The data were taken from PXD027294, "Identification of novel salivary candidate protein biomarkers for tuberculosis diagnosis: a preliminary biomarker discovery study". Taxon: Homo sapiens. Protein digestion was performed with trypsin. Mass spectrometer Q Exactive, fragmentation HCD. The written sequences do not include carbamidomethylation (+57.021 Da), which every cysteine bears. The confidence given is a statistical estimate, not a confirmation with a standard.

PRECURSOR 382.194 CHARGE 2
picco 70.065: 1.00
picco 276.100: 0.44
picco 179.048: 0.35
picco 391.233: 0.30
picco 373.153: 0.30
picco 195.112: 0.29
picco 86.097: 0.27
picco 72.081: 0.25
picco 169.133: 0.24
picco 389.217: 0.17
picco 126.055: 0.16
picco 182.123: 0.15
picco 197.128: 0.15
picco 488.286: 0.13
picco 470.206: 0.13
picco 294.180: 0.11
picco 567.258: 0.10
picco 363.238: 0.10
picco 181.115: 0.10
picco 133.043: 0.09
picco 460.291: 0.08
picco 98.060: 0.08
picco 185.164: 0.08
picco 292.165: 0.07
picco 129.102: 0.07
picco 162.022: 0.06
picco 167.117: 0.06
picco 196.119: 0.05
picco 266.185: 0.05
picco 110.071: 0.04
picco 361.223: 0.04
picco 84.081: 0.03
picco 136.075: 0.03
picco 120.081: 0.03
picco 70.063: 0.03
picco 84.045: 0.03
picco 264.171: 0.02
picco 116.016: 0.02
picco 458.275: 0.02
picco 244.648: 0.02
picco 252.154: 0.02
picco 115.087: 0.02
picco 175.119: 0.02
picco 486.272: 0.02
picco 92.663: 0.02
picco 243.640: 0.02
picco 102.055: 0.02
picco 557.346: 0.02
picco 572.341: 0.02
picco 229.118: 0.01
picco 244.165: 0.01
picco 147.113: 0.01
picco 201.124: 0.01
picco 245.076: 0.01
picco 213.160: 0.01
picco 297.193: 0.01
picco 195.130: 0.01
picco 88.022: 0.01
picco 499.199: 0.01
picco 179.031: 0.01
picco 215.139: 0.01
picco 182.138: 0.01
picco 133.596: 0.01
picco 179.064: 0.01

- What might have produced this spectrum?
  VPPPPPC, probability 95%

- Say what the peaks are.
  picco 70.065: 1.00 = Imm-P
picco 276.100: 0.44 = y2
picco 179.048: 0.35 = y1
picco 391.233: 0.30 = b4
picco 373.153: 0.30 = y3
picco 195.112: 0.29 = PP internal
picco 86.097: 0.27 = ?
picco 72.081: 0.25 = Imm-V
picco 169.133: 0.24 = a2
picco 389.217: 0.17 = PPPP internal
picco 126.055: 0.16 = ?
picco 182.123: 0.15 = ?
picco 197.128: 0.15 = b2
picco 488.286: 0.13 = b5
picco 470.206: 0.13 = y4
picco 294.180: 0.11 = b3
picco 567.258: 0.10 = y5
picco 363.238: 0.10 = a4
picco 181.115: 0.10 = ?
picco 133.043: 0.09 = Imm-C(cam)
picco 460.291: 0.08 = a5
picco 98.060: 0.08 = ?
picco 185.164: 0.08 = ?
picco 292.165: 0.07 = PPP internal
picco 129.102: 0.07 = ?
picco 162.022: 0.06 = ?
picco 167.117: 0.06 = PP-CO internal
picco 196.119: 0.05 = ?
picco 266.185: 0.05 = a3
picco 110.071: 0.04 = ?
picco 361.223: 0.04 = ?
picco 84.081: 0.03 = ?
picco 136.075: 0.03 = ?
picco 120.081: 0.03 = ?
picco 70.063: 0.03 = ?
picco 84.045: 0.03 = ?
picco 264.171: 0.02 = ?
picco 116.016: 0.02 = ?
picco 458.275: 0.02 = ?
picco 244.648: 0.02 = ?
picco 252.154: 0.02 = ?
picco 115.087: 0.02 = ?
picco 175.119: 0.02 = ?
picco 486.272: 0.02 = PPPPP internal
picco 92.663: 0.02 = ?
picco 243.640: 0.02 = ?
picco 102.055: 0.02 = ?
picco 557.346: 0.02 = ?
picco 572.341: 0.02 = ?
picco 229.118: 0.01 = ?
picco 244.165: 0.01 = ?
picco 147.113: 0.01 = ?
picco 201.124: 0.01 = ?
picco 245.076: 0.01 = ?
picco 213.160: 0.01 = ?
picco 297.193: 0.01 = ?
picco 195.130: 0.01 = ?
picco 88.022: 0.01 = ?
picco 499.199: 0.01 = ?
picco 179.031: 0.01 = ?
picco 215.139: 0.01 = ?
picco 182.138: 0.01 = ?
picco 133.596: 0.01 = ?
picco 179.064: 0.01 = ?

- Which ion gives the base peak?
  m/z 70.065: Imm-P, the immonium ion of proline.

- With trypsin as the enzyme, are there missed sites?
  No site was missed.

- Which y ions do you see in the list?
  y1, y2, y3, y4 and y5.

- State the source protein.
  Immunoglobulin alpha-2 heavy chain (P0DOX2), residues 218 to 224; the same sequence is also encoded elsewhere (other genes: 2).